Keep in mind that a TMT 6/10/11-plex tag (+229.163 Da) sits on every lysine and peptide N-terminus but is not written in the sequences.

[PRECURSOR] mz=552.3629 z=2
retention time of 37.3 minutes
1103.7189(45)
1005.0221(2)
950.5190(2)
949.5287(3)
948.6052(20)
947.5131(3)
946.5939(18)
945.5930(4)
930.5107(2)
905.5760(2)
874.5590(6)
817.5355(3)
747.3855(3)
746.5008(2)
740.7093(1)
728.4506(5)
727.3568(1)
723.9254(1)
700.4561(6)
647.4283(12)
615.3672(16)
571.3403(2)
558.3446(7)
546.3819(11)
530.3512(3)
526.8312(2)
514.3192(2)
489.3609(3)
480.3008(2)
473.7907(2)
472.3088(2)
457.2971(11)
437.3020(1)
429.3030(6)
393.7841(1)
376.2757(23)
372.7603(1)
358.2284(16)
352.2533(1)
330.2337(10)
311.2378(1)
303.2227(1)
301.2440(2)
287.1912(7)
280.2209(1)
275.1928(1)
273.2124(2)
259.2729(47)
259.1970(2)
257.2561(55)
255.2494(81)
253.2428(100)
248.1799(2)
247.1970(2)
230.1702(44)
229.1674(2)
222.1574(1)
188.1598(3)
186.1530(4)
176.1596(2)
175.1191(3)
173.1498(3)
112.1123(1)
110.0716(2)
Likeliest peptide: GAVTGIK
Probability: 50%
Lower-ranked matches: GAVTGLK (50%)
I/L variants: identical fragment masses.
Annotated peaks under the best match: y1 +K 376.2757, y2 +I 489.3609, y3 +G 546.3819, y4 +T 647.4283, y5 +V 746.5008, y6 +A 817.5355, b1 +G 287.1912, b2 +A 358.2284, b3 +V 457.2971, b4 +T 558.3446, b5 +G 615.3672, b6 +I 728.4506, a1 259.1970, a2 330.2337, a3 429.3030, a4 530.3512, a6 700.4561, prec 1103.7189, whole tag 230.1702

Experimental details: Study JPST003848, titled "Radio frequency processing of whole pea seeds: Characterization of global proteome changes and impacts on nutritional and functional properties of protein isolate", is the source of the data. Material from Lathyrus oleraceus subsp. oleraceus was analysed. Conditions of this sample: material: seed protein isolate. The digest was prepared with trypsin. Source instrument: Q Exactive.